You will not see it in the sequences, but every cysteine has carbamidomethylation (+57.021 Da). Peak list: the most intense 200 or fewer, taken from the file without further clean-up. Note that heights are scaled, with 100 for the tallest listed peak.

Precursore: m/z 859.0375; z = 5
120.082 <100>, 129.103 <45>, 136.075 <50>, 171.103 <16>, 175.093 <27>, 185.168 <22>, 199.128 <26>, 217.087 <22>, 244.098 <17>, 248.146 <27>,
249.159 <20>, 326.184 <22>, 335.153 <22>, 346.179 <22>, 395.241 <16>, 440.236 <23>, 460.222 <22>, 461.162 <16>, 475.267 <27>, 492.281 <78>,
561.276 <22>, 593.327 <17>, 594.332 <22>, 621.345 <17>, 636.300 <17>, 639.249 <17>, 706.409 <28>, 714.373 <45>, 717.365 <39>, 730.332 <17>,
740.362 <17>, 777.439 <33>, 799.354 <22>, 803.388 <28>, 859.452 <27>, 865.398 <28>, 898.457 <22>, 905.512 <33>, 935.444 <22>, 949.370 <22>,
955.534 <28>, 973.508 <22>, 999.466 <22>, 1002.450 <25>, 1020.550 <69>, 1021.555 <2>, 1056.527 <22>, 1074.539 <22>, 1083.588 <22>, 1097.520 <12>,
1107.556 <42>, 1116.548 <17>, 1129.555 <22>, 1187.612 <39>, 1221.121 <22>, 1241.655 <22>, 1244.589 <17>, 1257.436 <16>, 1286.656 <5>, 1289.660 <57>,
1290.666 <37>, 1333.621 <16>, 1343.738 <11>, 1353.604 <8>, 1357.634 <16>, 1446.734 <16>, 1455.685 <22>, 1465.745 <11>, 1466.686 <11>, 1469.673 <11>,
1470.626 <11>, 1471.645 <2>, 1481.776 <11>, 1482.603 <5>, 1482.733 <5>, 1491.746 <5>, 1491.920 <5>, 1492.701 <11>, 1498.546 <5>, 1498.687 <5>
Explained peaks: 492.281 (y4), 593.327 (y5), 706.409 (y6), 777.439 (y7), 905.512 (y8), 1020.550 (y9), 1107.556 (y10), 1357.634 (y12), 1002.450 (b9), 898.457 (b24+++), 1129.555 (b30+++), 129.103 (y1-H2O), 1333.621 (b12-NH3), 120.082 (immonium F), 136.075 (immonium Y), 1021.555 (y9 isotope)
Peptide: FAGFQNHAEGKYLQFLPDGFLRGVLQYSSDQALTPFTK [0.60]

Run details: The specimen is from Cucumis melo var. momordica. The study characterises the proteome of extracellular vesicles isolated from melon phloem sap and asks how it changes in response to aphid infestation. Vesicle samples from aphid-infested and non-infested plants were analysed; each run holds two pooled samples, with two runs per condition. Conditions of this sample: material: phloem sap extracellular vesicles. Proteins were proteolysed with trypsin. MS/MS acquired on TripleTOF 5600.